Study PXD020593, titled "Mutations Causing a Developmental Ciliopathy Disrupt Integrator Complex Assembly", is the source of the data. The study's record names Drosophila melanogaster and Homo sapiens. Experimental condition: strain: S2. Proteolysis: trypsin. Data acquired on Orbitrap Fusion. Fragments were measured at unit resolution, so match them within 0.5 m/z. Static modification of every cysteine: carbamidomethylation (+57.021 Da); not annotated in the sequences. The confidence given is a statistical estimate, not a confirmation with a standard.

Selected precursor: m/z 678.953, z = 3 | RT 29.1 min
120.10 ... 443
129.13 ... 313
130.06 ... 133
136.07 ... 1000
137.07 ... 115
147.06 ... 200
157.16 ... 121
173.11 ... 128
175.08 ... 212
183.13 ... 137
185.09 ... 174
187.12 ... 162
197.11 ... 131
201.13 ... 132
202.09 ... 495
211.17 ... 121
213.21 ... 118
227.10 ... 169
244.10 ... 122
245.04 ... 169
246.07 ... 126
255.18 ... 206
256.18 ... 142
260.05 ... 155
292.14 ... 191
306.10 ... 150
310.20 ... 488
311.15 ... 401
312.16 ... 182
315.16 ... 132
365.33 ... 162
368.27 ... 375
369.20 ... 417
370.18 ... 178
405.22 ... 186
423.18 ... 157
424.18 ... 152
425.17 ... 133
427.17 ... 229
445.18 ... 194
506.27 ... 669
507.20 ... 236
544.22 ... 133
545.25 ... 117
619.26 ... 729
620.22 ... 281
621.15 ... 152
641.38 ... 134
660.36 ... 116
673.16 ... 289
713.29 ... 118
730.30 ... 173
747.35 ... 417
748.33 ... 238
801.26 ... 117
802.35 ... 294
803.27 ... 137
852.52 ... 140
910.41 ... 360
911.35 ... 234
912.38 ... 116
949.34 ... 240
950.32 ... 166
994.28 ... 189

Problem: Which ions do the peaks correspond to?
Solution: y1 at 175.08, y2 at 306.10, y3 at 405.22, y4 at 506.27, y5 at 619.26, y5^2 at 310.20, y6 at 747.35, y7 at 910.41, b3 at 260.05, b9 at 994.28, y6-17 at 730.30, p-18^3 at 673.16, Imm-Y at 136.07, y4 isotope at 507.20, y5 isotope at 620.22, y6 isotope at 748.33, y7 isotope at 911.35

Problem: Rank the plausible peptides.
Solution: SGDETMDEEMYQLTVMR
Confidence: 99%